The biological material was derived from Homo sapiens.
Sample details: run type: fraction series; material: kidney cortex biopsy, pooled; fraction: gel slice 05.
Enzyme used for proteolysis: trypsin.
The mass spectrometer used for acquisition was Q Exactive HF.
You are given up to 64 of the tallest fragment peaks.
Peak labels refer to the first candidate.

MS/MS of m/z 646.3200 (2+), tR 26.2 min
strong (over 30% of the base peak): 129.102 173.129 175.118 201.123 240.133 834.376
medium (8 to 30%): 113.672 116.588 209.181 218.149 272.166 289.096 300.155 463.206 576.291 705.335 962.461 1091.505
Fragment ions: 173.129: a2 | 175.118: y1 | 201.123: b2 | 289.096: internal C[+57.0215]Q | 463.206: y3 | 576.291: y4 | 705.335: y5 | 834.376: y6 | 962.461: y7 | 1091.505: y8
Putative peptide: SLEKEELC[+57.0215]QR - very high
PTMs: carbamidomethylation on C8; Matched intensity: 64%; Cleavages seen: 7 of 9; From protein: Intersectin-2 (ITSN2, Q9NZM3); Order taken from the database: S1-L2, C8-Q9